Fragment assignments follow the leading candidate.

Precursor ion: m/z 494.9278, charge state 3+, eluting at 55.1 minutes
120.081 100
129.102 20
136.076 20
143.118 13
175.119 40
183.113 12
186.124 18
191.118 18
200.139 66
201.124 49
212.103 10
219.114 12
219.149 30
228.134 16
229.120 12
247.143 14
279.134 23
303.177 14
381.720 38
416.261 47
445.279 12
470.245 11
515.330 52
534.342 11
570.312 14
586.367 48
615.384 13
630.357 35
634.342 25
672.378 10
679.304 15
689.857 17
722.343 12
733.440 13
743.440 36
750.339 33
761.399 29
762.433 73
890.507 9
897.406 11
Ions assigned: 120.081 = immonium F | 515.330 = y_4 | 586.367 = y_5 | 416.261 = y_3 | 175.119 = y_1 | 750.339 = b_7 | 634.342 = y_11++ | 679.304 = b_6 | 303.177 = y_2 | 570.312 = y_10++ | 733.440 = y_6 | 722.343 = a_7 | 897.406 = b_8
Peptide call: NTQEALAFAVLQR with a sodium ion in place of a proton (+21.982 Da); the site is not settled (prob. 0.90)
Source protein: Cytochrome b-c1 complex subunit 2, mitochondrial (PSYICH_LOCUS1411, A0A9P0G6Y1) | Location: 273-285 | Protein's organism: Psylliodes chrysocephalus | Neutral mass: 1481.762 Da

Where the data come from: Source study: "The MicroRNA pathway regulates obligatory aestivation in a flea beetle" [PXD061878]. Sample from Psylliodes chrysocephalus. The peptides result from digestion with trypsin. MS2 spectra: HCD, acquired on Q Exactive.